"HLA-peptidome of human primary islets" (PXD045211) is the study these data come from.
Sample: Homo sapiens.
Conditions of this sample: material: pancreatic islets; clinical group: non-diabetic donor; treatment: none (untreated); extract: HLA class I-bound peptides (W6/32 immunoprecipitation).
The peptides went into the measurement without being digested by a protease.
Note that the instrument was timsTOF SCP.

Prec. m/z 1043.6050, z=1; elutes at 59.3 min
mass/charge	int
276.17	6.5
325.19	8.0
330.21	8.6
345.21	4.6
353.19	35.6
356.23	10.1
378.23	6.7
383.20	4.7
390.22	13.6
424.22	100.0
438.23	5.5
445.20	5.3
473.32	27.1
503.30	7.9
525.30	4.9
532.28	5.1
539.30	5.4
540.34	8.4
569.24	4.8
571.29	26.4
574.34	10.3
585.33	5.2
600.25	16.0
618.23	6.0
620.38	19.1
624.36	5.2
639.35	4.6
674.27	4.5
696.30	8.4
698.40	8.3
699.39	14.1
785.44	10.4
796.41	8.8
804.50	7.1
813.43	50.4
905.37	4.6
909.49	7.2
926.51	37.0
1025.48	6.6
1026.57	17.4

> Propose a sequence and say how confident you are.
[Gln->pyro-Glu]-QQIAFKNLV
Reliability: confident, 99%

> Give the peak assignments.
internal FK	276.17
a3	325.19
y3	345.21
b3	353.19
internal KNL	356.23
internal FKN	390.22
b4	424.22
y4	473.32
internal FKNL	503.30
b5	571.29
y5	620.38
b6	699.39
a7	785.44
b7-NH3	796.41
y7	804.50
b7	813.43
b8-NH3	909.49
b8	926.51
parent-NH3	1026.57

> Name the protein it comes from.
Transcription factor Dp family member 3 (TFDP3, Q5H9I0), residues 224 to 232 (not unique: other genes encoding it, 2).

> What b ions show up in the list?
b3, b4, b5, b6, b7 and b8.